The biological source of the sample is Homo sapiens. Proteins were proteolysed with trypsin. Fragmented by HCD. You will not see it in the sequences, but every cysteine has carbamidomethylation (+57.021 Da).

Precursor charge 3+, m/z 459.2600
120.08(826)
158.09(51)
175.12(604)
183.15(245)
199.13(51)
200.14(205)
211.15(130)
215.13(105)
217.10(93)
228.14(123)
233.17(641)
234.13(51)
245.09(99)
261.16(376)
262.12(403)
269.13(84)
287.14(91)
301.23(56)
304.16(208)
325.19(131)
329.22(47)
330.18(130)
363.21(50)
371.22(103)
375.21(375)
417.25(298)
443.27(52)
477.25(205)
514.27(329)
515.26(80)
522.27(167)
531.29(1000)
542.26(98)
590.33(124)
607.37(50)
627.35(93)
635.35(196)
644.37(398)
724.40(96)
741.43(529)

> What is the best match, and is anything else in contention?
FLFNLPLNIER (prob. 90%)

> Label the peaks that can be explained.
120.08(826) imm(F)
158.09(51) y1-NH3+
175.12(604) y1+
183.15(245) internal LP-CO
199.13(51) unknown
200.14(205) internal NL-CO
211.15(130) internal LP
215.13(105) unknown
217.10(93) unknown
228.14(123) internal NL
233.17(641) a2+
234.13(51) internal FN-CO
245.09(99) unknown
261.16(376) b2+
262.12(403) internal FN
269.13(84) unknown
287.14(91) y2-NH3+
301.23(56) unknown
304.16(208) y2+
325.19(131) internal NLP
329.22(47) unknown
330.18(130) unknown
363.21(50) unknown
371.22(103) y6++
375.21(375) internal LFN
417.25(298) y3+
443.27(52) unknown
477.25(205) unknown
514.27(329) y4-NH3+
515.26(80) unknown
522.27(167) b4+
531.29(1000) y4+
542.26(98) unknown
590.33(124) unknown
607.37(50) a5+
627.35(93) y5-NH3+
635.35(196) b5+
644.37(398) y5+
724.40(96) y6-NH3+
741.43(529) y6+

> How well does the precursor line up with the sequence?
The expected m/z is 459.2626, making the error -5.7 ppm.

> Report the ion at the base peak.
The identity of the m/z 531.29 peak is y4+: the last 4 residues (NIER), charge 1+.

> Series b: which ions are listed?
b2, b4 and b5.